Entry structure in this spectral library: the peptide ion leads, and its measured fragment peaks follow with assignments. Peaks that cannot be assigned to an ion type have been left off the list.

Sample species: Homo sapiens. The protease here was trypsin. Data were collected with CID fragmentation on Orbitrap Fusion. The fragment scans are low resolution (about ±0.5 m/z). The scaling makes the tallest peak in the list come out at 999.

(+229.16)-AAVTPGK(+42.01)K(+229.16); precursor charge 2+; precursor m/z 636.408
273.27	51	a1
301.23	166	b1
344.28	63	a2
350.66	23	y4²⁺
372.25	345	b2
373.08	24	b2 isotope
376.26	139	y1
443.32	86	a3
471.19	496	b3
472.02	52	b3 isotope
528.27	113	y2-H2O
544.28	44	a4
546.29	46	y2
554.29	38	b4-H2O
572.27	637	b4
573.25	33	b4 isotope
603.39	61	y3
627.40	119	precursor-H2O²⁺
700.38	999	y4
701.39	60	y4 isotope
726.38	22	b6
783.45	21	y5-H2O
801.46	527	y5
802.55	42	y5 isotope
896.49	85	b7
900.70	197	y6
971.69	220	y7
Estimated confidence: confident, 99%

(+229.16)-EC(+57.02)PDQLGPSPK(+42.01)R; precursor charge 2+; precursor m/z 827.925
331.35	108	a1
359.25	121	b1
442.09	84	y3
491.25	144	a2
519.22	222	b2
520.17	103	b2 isotope
626.24	96	y5
683.23	175	y6
731.23	999	b4
732.32	551	b4 isotope
779.49	81	y7-NH3
859.30	109	b5
860.43	73	b5 isotope
907.43	185	y8-NH3
908.40	103	y8-NH3 isotope
924.54	637	y8
972.47	161	b6
1029.60	134	b7
1030.58	80	b7 isotope
1136.62	134	y10
Estimated confidence: confident, 99%

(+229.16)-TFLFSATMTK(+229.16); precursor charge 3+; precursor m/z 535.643
376.29	411	y1
377.38	53	y1 isotope
439.89	294	b6-H2O²⁺
459.39	43	y2-H2O
477.46	866	y2
490.51	328	b7-H2O²⁺
529.67	999	precursor-H2O³⁺
608.46	167	y3
615.46	812	b9²⁺
825.69	68	b5
896.59	136	b6
Estimated confidence: confident, 99%

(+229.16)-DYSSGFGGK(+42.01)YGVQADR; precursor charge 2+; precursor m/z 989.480
345.16	383	b1
489.18	250	y4
508.25	420	b2
595.19	502	b3
645.31	632	y6
739.39	220	b5
808.39	511	y7
943.41	520	b7
980.65	614	precursor-H2O²⁺
1017.47	200	y9-H2O
1035.66	187	y9
1092.63	599	y10
1170.50	565	b9
1296.70	304	y12
1305.60	170	a10
1333.66	330	b10
1383.76	384	y13
1390.66	279	b11
1470.70	523	y14
1489.82	460	b12
1803.83	999	b15
Estimated confidence: confident, 99%